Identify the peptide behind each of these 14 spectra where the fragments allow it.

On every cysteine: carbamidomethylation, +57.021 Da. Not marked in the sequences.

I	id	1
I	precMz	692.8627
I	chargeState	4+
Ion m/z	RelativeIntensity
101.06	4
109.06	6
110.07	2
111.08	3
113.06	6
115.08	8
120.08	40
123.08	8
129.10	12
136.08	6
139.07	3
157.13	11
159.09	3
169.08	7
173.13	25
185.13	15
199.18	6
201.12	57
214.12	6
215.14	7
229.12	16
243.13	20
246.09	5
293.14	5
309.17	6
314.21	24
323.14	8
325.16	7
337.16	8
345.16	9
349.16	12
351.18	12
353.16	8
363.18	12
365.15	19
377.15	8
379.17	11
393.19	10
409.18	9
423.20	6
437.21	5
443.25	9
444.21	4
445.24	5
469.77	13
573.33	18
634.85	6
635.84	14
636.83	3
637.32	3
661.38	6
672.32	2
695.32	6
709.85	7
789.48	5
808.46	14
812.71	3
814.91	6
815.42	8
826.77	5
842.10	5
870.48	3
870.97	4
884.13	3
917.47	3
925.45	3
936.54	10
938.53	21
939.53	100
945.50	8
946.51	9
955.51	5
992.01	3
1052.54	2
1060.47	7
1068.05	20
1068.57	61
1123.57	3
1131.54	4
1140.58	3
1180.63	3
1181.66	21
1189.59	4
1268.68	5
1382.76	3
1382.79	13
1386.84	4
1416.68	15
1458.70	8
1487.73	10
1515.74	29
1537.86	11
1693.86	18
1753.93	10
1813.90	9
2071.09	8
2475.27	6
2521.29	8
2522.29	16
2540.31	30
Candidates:
#1 KIDPNM[Oxidation]KAGATSEGVLANFFNSLLSK: 40%
#2 IDPNM[Oxidation]KAGATSEGVLANFFNSLLSKK: 20%
Another sequence also explains some of the peaks.
Annotation under the best match:
mz,ion
661.38,y(6)
808.46,y(7)
955.51,y(8)
1140.58,y(10)
1416.68,b(14)
1515.74,b(15)
814.91,b(16)^2+
1813.90,b(18)
129.10,y(1)-H2O
109.06,y(2)-NH3^2+
1052.54,y(9)-NH3
1123.57,y(10)-NH3
1487.73,a(15)
120.08,Imm-F
815.42,b(16)^2+ M+1

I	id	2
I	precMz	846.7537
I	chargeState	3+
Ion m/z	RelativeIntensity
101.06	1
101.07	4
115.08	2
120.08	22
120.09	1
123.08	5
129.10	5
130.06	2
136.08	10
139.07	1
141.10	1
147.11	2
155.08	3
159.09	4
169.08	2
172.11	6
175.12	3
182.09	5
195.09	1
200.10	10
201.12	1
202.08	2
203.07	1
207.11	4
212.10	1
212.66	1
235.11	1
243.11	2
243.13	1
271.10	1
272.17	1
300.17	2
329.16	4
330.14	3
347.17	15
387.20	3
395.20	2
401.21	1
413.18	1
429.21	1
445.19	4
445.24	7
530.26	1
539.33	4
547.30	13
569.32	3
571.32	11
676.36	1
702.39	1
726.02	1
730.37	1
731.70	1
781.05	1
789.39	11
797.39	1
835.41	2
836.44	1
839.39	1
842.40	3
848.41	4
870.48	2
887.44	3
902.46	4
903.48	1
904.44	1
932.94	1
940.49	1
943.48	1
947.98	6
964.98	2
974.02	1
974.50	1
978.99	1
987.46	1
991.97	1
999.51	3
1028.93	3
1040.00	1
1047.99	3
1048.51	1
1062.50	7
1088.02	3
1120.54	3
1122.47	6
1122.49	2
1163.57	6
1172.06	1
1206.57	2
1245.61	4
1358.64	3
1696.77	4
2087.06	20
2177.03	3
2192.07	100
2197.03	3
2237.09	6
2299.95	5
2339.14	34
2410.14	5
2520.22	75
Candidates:
#1 QAFPNTNRWFLTCINQPQFR: 90%
Annotation:
mz,ion
175.12,y(1)
547.30,y(4)
789.39,y(6)
395.20,y(6)^2+
1062.50,y(8)
1163.57,y(9)
2192.07,y(17)
2339.14,y(18)
2410.14,y(19)
200.10,b(2)
347.17,b(3)
1088.02,y(17)-NH3^2+
182.09,b(2)-H2O
329.16,b(3)-H2O
330.14,b(3)-NH3
1358.64,b(11)-NH3
987.46,b(16)-H2O^2+
101.07,a(1)
172.11,a(2)
212.10,internal-PN
243.11,internal-NQ
120.08,Imm-F
159.09,Imm-W

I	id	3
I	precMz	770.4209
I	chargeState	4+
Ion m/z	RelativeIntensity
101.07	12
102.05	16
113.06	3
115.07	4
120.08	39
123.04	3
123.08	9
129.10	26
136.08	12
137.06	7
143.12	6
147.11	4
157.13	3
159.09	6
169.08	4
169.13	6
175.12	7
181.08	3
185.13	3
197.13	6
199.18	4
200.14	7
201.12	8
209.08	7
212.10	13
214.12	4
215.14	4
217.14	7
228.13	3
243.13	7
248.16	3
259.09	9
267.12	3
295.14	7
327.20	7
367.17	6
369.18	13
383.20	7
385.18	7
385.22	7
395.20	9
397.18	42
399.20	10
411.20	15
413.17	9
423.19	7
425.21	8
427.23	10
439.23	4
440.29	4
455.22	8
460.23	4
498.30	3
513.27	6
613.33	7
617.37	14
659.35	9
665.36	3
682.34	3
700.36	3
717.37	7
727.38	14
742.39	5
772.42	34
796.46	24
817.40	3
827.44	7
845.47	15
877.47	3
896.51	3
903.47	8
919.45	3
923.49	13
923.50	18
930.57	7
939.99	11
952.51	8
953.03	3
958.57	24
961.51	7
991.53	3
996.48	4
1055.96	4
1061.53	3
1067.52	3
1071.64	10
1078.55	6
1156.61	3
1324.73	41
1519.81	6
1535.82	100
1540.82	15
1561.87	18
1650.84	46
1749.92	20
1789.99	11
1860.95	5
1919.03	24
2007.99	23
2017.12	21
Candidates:
#1 AKIIGFGSALLEEVDPNPANFVGAGIIHTK: 90%
Annotation:
mz,ion
147.11,y(1)
248.16,y(2)
385.22,y(3)
498.30,y(4)
796.46,y(8)
1324.73,y(13)
1535.82,y(15)
1650.84,y(16)
1749.92,y(17)
939.99,y(18)^2+
2007.99,y(19)
200.14,b(2)
845.47,b(9)
958.57,b(10)
1071.64,b(11)
665.36,b(13)^2+
772.42,b(15)^2+
129.10,y(1)-H2O
817.40,y(16)-NH3^2+
1860.95,y(18)-H2O
930.57,a(10)
228.13,internal-VGA
397.18,internal-NPAN
102.05,Imm-E
120.08,Imm-F

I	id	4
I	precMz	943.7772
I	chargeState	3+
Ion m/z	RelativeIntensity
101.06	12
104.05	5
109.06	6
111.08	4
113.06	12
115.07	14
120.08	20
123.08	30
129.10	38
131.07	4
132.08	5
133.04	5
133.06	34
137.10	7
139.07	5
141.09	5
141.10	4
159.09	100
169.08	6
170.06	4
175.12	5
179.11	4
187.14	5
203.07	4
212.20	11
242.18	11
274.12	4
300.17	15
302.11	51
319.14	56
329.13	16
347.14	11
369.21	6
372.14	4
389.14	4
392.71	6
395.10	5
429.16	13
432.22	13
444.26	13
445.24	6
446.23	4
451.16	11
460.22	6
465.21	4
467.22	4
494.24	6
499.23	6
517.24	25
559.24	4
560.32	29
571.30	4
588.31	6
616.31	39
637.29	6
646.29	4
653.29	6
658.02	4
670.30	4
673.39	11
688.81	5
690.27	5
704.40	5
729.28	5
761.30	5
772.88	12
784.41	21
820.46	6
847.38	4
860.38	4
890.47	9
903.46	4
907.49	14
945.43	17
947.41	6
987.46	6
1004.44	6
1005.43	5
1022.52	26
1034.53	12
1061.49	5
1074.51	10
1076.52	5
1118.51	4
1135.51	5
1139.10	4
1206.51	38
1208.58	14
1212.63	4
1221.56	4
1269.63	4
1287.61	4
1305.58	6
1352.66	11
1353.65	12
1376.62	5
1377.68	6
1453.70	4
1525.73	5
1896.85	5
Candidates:
#1 VSCLGVTDDGMAVATGSWDSFLKIWN: 99%
Annotation:
mz,ion
133.06,y(1)
319.14,y(2)
432.22,y(3)
560.32,y(4)
673.39,y(5)
820.46,y(6)
907.49,y(7)
1022.52,y(8)
1352.66,y(11)
1453.70,y(12)
347.14,b(3)
460.22,b(4)
517.24,b(5)
616.31,b(6)
947.41,b(9)
1206.51,b(12)
1305.58,b(13)
1376.62,b(14)
302.11,y(2)-NH3
890.47,y(7)-NH3
329.13,b(3)-H2O
499.23,b(5)-H2O
588.31,a(6)
203.07,internal-DS
242.18,internal-LK
274.12,internal-CL
300.17,internal-IW
389.14,internal-SWD
104.05,Imm-M
120.08,Imm-F
133.04,Imm-C(cam)
159.09,Imm-W

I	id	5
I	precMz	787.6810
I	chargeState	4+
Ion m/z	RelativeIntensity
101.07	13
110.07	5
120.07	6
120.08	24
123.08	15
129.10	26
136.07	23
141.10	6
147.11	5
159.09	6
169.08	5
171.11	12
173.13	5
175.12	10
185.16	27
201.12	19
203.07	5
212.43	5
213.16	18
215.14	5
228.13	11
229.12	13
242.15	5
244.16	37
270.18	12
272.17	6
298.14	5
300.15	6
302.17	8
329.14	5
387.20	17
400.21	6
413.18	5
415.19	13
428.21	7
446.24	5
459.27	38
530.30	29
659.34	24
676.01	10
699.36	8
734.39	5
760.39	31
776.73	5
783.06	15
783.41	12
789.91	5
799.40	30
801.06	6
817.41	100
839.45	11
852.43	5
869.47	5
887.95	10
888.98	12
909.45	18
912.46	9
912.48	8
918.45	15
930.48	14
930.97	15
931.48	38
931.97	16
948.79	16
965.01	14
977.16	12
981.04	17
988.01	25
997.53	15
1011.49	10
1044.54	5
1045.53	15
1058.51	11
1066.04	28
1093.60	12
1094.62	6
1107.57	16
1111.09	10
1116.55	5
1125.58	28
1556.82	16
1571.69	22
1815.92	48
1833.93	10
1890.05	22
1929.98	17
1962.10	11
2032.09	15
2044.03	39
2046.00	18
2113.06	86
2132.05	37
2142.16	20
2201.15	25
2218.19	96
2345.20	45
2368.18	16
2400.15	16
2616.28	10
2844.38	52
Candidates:
#1 QLKEELGAQQPDLKVVLAAADLGTEAGVQR: 99%
Annotation:
mz,ion
175.12,y(1)
459.27,y(4)
530.30,y(5)
659.34,y(6)
760.39,y(7)
817.41,y(8)
930.48,y(9)
1045.53,y(10)
1116.55,y(11)
242.15,b(2)
869.47,b(8)
997.53,b(9)
1125.58,b(10)
839.45,b(15)^2+
888.98,b(16)^2+
1890.05,b(17)
981.04,b(18)^2+
2218.19,b(21)
799.40,y(8)-H2O
400.21,y(8)-H2O^2+
912.48,y(9)-H2O
852.43,b(8)-NH3
1107.57,b(10)-H2O
2201.15,b(21)-NH3
101.07,a(1)
783.41,precursor-NH3^4+
228.13,internal-AGV
300.15,internal-ELG
329.14,internal-AAAD

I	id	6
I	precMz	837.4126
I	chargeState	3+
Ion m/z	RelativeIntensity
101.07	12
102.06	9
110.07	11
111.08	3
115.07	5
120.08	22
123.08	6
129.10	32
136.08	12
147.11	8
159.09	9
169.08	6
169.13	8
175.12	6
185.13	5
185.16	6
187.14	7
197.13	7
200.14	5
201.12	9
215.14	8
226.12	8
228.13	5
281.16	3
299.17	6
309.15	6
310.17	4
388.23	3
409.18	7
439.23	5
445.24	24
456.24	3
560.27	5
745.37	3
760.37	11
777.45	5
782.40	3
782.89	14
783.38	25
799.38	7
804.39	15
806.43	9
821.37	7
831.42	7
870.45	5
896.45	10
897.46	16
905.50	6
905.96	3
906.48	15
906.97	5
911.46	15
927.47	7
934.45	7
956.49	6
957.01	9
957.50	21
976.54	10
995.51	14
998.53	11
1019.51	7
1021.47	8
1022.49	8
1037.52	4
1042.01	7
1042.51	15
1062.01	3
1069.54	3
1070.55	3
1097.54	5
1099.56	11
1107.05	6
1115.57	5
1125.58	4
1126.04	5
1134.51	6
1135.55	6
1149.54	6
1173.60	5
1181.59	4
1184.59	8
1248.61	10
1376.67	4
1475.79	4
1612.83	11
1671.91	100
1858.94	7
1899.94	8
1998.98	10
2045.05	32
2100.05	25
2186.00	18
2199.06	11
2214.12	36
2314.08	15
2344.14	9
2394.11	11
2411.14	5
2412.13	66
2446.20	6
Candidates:
#1 VPQDGDFDFLKNLSLEELQM[Oxidation]R: 90%
Annotation:
mz,ion
175.12,y(1)
821.37,y(6)
934.45,y(7)
1021.47,y(8)
1248.61,y(10)
2186.00,y(18)
2314.08,y(19)
2411.14,y(20)
804.39,y(20)^3+
197.13,b(2)
1134.51,b(10)
1376.67,b(12)
745.37,b(13)^2+
2394.11,y(20)-NH3
1022.49,b(18)-NH3^2+
169.13,a(2)
831.42,precursor-H2O^3+
101.07,Imm-Q
102.06,Imm-E
120.08,Imm-F

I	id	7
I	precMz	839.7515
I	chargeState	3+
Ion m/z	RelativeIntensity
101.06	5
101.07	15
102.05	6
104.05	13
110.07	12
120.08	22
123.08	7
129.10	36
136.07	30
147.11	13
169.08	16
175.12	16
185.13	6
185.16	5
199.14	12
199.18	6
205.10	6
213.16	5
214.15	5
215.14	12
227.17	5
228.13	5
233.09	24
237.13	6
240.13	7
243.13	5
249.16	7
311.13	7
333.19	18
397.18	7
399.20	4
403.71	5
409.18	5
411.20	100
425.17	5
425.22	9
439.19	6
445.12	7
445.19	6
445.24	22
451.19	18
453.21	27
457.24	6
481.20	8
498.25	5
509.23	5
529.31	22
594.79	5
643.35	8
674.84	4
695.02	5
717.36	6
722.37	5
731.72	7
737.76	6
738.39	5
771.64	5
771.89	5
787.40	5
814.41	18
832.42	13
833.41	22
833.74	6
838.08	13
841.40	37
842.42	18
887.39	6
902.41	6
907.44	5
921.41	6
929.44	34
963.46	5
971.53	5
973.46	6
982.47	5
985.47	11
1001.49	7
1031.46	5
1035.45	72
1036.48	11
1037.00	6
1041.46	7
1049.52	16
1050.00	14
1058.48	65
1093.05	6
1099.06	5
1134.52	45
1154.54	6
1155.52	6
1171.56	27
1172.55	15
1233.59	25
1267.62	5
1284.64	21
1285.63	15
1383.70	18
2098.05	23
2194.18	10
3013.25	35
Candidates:
#1 MTPKFDSNNVVLIEDNGNPVGTR: 99%
Annotation:
mz,ion
175.12,y(1)
333.19,y(3)
529.31,y(5)
643.35,y(6)
814.41,y(8)
929.44,y(9)
1058.48,y(10)
1171.56,y(11)
1284.64,y(12)
233.09,b(2)
921.41,b(8)
1035.45,b(9)
1134.52,b(10)
1233.59,b(11)
399.20,y(8)-NH3^2+
1041.46,y(10)-NH3
1154.54,y(11)-NH3
1267.62,y(12)-NH3
205.10,a(2)
102.05,Imm-E
104.05,Imm-M
120.08,Imm-F

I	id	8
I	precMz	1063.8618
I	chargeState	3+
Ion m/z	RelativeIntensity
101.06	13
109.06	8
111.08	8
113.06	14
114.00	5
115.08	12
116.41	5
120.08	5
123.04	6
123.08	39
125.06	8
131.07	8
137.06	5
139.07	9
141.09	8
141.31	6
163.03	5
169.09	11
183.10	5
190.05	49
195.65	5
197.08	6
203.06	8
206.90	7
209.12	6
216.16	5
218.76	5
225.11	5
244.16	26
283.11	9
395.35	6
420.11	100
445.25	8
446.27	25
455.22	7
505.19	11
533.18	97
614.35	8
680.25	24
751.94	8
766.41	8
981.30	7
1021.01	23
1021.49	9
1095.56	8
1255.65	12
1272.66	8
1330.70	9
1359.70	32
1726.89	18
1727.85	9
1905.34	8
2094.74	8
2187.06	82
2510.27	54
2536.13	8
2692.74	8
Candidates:
#1 [Acetyl]-M[Oxidation]DDLFPLIFPSEPAQASGPYVEIIEQPK: 90%
Annotation:
mz,ion
244.16,y(2)
614.35,y(5)
1272.66,y(11)
1359.70,y(12)
1726.89,y(16)
2187.06,y(20)
2510.27,y(23)
1255.65,y(23)^2+
190.05,b(1)
420.11,b(3)
533.18,b(4)
680.25,b(5)
505.19,a(4)
455.22,internal-PAQAS
120.08,Imm-F

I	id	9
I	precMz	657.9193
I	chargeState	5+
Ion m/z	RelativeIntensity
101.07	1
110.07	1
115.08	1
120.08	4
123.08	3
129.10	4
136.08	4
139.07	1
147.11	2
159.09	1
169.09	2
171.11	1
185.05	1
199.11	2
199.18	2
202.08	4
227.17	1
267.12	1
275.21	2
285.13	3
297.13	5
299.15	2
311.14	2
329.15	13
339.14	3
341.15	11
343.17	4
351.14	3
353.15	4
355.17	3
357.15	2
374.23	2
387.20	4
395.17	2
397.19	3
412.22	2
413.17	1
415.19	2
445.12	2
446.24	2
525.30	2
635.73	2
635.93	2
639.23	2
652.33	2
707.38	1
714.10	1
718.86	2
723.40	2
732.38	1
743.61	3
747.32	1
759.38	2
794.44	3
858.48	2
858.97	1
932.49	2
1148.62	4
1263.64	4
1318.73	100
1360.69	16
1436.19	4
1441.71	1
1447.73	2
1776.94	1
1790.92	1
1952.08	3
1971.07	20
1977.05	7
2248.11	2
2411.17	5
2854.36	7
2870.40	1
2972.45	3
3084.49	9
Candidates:
#1 SNNVEM[Oxidation]DWVLKHTGPNSPDTANDGFVRLR: 90%
Annotation:
mz,ion
374.23,y(6)^2+
1148.62,y(10)
1263.64,y(11)
1360.69,y(12)
1447.73,y(13)
732.38,y(20)^3+
1436.19,y(25)^2+
3084.49,y(27)
202.08,b(2)
415.19,b(4)
2854.36,y(25)-NH3
185.05,b(2)-NH3
397.19,b(4)-H2O
387.20,a(4)
110.07,Imm-H
120.08,Imm-F
159.09,Imm-W

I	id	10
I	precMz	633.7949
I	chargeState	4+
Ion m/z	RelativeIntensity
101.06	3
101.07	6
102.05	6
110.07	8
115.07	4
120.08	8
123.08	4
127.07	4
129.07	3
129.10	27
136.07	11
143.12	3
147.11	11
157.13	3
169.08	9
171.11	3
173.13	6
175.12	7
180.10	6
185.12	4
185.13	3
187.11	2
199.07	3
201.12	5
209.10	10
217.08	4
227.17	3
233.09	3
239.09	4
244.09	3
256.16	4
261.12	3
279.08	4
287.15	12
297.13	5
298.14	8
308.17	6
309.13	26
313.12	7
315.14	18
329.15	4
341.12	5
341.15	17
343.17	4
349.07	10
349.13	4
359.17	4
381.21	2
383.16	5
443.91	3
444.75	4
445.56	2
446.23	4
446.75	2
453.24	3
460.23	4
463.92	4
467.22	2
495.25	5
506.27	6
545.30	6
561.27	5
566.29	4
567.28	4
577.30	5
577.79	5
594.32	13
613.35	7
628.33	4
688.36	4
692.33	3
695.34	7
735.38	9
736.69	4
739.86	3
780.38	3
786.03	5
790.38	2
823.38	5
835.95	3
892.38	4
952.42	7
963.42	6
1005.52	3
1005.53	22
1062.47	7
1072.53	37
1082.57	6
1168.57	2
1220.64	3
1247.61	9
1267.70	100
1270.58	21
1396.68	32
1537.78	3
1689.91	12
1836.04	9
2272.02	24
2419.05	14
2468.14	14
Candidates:
#1 LM[Oxidation]ENM[Oxidation]RNDISSHPPVEGSYAPR: 90%
Annotation:
mz,ion
175.12,y(1)
506.27,y(4)
1072.53,y(10)
692.33,y(13)^2+
2272.02,y(20)
2419.05,y(21)
261.12,b(2)
102.05,Imm-E
110.07,Imm-H
136.07,Imm-Y

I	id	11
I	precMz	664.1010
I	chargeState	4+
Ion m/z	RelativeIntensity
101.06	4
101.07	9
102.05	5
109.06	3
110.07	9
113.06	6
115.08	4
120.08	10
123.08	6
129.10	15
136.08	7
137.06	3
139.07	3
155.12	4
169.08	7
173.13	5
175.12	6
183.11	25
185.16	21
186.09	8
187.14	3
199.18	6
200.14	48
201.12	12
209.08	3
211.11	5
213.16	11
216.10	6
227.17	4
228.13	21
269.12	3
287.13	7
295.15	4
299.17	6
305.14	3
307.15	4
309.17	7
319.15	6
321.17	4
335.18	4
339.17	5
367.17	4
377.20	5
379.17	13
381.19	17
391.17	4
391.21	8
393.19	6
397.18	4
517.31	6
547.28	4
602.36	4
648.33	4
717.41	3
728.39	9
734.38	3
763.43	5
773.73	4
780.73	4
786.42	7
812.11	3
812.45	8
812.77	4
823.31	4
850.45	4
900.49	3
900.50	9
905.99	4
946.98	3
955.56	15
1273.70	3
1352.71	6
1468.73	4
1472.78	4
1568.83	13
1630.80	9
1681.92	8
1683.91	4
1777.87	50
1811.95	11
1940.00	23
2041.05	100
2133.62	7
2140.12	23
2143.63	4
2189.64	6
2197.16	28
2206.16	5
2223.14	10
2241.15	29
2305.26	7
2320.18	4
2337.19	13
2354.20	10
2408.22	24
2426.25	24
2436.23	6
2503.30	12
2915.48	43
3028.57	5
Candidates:
#1 NLANTVTEEILEKSFSQFGKLER: 99%
Annotation:
mz,ion
175.12,y(1)
602.36,y(5)
1568.83,y(13)
1681.92,y(14)
905.99,y(15)^2+
1940.00,y(16)
2041.05,y(17)
2140.12,y(18)
2241.15,y(19)
2426.25,y(21)
228.13,b(2)
299.17,b(3)
728.39,b(13)^2+
287.13,y(2)-NH3
2223.14,y(19)-H2O
2337.19,y(20)-H2O
2408.22,y(21)-H2O
211.11,b(2)-NH3
200.14,a(2)
101.07,Imm-Q
102.05,Imm-E
120.08,Imm-F

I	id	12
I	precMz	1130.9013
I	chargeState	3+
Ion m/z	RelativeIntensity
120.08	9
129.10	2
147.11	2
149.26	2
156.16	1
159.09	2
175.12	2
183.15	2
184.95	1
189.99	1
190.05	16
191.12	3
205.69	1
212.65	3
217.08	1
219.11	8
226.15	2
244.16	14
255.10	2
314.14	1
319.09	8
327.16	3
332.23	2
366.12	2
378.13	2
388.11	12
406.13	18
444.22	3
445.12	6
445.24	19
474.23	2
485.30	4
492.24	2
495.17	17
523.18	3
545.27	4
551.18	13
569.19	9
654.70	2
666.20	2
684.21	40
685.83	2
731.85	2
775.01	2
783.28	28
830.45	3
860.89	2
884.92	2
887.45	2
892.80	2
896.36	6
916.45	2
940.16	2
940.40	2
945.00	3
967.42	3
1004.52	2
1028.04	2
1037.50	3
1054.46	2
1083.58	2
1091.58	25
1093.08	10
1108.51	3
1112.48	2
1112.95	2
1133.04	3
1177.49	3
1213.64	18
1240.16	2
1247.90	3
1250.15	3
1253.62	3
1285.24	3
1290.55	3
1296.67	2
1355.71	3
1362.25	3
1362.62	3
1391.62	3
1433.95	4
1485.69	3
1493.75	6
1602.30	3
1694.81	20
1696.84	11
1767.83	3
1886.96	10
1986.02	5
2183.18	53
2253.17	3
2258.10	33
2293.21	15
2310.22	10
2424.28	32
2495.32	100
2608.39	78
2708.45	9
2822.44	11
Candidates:
#1 [Acetyl]-M[Oxidation]ESYDVIANQPVVIDNGSGVIKAGFAGDQIPK: 90%
Annotation:
mz,ion
147.11,y(1)
244.16,y(2)
485.30,y(4)
887.45,y(18)^2+
1886.96,y(19)
1091.58,y(22)^2+
2310.22,y(23)
2424.28,y(24)
2495.32,y(25)
2608.39,y(26)
190.05,b(1)
319.09,b(2)
406.13,b(3)
569.19,b(4)
684.21,b(5)
783.28,b(6)
896.36,b(7)
967.42,b(8)
129.10,y(1)-H2O
226.15,y(2)-H2O
2293.21,y(23)-NH3
255.10,b(2)-CH4SO
388.11,b(3)-H2O
551.18,b(4)-H2O
666.20,b(5)-H2O
378.13,a(3)
191.12,internal-FA-CO
217.08,internal-ES
219.11,internal-FA
314.14,internal-ANQ
495.17,internal-ESYD
120.08,Imm-F

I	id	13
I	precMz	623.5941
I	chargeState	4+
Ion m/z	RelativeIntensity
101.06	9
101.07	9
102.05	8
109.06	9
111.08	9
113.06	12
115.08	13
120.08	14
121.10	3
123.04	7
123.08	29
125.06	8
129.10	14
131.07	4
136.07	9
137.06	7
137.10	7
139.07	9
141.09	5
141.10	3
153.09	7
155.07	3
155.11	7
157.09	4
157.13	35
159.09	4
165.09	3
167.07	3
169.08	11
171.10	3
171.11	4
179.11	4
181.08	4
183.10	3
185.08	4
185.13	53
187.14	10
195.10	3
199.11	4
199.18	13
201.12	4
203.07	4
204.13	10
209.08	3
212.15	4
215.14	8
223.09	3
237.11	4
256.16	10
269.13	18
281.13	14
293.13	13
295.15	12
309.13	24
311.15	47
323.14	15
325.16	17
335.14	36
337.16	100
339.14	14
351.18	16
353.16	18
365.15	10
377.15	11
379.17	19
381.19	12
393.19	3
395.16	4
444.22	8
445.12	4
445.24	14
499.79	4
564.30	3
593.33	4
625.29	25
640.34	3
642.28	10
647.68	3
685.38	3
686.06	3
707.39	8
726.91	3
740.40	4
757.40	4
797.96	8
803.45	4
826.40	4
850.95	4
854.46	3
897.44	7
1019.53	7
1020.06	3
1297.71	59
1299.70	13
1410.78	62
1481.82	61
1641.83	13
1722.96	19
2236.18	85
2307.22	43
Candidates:
#1 ALAPTWEQLALGLEHSETVKIGK: 99%
Annotation:
mz,ion
204.13,y(2)
499.79,y(9)^2+
564.30,y(10)^2+
1297.71,y(12)
1410.78,y(13)
1481.82,y(14)
797.96,y(15)^2+
1722.96,y(16)
2236.18,y(20)
2307.22,y(21)
185.13,b(2)
256.16,b(3)
640.34,b(6)
897.44,b(8)
129.10,y(1)-H2O
157.13,a(2)
642.28,internal-PTWEQ
101.07,Imm-Q
102.05,Imm-E
159.09,Imm-W

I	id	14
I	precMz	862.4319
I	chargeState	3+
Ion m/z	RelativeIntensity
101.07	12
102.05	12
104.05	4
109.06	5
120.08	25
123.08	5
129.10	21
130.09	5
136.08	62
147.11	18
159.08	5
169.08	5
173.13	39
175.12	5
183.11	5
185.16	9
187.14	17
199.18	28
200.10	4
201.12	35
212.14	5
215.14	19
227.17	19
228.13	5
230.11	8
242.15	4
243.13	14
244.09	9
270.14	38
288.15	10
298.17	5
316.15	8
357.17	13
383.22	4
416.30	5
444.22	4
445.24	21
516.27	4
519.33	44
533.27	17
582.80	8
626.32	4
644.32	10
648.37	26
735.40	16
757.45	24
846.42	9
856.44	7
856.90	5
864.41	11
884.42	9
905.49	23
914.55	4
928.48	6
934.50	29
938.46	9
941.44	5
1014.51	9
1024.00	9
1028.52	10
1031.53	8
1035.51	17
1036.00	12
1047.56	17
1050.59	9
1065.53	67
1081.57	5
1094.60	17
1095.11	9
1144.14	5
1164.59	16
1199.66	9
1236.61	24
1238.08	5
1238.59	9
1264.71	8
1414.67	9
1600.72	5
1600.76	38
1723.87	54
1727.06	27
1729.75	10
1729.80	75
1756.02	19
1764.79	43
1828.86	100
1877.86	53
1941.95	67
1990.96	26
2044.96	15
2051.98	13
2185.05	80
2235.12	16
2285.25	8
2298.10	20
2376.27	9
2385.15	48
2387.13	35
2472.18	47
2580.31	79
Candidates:
#1 ISSLDQLVEGESYVCGSIEPFKK: 98%
Annotation:
mz,ion
147.11,y(1)
519.33,y(4)
648.37,y(5)
905.49,y(8)
1065.53,y(9)
533.27,y(9)^2+
1164.59,y(10)
582.80,y(10)^2+
1414.67,y(12)
1600.76,y(14)
1729.80,y(15)
1828.86,y(16)
1941.95,y(17)
1035.51,y(18)^2+
2185.05,y(19)
2298.10,y(20)
2385.15,y(21)
2472.18,y(22)
1236.61,y(22)^2+
201.12,b(2)
288.15,b(3)
516.27,b(5)
644.32,b(6)
129.10,y(1)-H2O
130.09,y(1)-NH3
856.90,y(15)-NH3^2+
2051.98,y(18)-H2O
183.11,b(2)-H2O
270.14,b(3)-H2O
383.22,b(4)-H2O
626.32,b(6)-H2O
173.13,a(2)
856.44,precursor-H2O^3+
215.14,internal-IE-CO
242.15,internal-QL
243.13,internal-IE
244.09,internal-DQ
316.15,internal-SLD
357.17,internal-LDQ
101.07,Imm-Q
102.05,Imm-E
120.08,Imm-F
136.08,Imm-Y

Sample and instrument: Species listed for the study: Homo sapiens and Mus musculus. Enzyme: trypsin. Fragment m/z values are singly charged equivalents where a charge could be assigned, and as recorded otherwise.